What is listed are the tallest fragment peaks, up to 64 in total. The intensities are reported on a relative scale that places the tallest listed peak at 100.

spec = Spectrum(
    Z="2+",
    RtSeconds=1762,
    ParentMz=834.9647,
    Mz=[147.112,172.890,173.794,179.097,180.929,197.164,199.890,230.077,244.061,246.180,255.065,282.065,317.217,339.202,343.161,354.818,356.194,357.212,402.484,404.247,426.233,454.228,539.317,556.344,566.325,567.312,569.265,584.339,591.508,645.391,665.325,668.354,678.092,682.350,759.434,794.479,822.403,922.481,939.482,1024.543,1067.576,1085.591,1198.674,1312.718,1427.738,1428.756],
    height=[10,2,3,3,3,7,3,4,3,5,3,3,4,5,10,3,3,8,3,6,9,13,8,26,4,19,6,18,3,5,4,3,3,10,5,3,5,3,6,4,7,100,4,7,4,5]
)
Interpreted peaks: 147.112 y1 | 246.180 y2 | 317.217 y3 | 404.247 y4 | 645.391 y6 | 759.434 y7 | 1085.591 y10 | 1198.674 y11 | 1312.718 y12 | 1427.738 y13 | 357.212 b3 | 584.339 b5 | 1024.543 b9 | 1067.576 y10-H2O | 339.202 b3-H2O | 454.228 b4-NH3 | 566.325 b5-H2O | 567.312 b5-NH3 | 556.344 a5 | 230.077 internal-DN | 343.161 internal-LDN | 356.194 internal-NQI | 426.233 internal-NIPT | 569.265 internal-PTQNQ | 682.350 internal-PTQNQI
Putative IDs:
1. KLDNIPTQNQISAVK (confidence 99%)
Modifications: none; Chemical formula: C72H125N21O24; Theoretical neutral mass: 1667.9206 Da; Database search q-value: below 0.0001; Taxon: Flavobacterium johnsoniae; Observed mass: 1667.915 Da; Residues the ladder does not order: K1-L2, P6-Q8, Q10-I11

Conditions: The specimen is from Flavobacterium johnsoniae UW101. The proteins were cleaved with trypsin. Spectra from Orbitrap Fusion Lumos.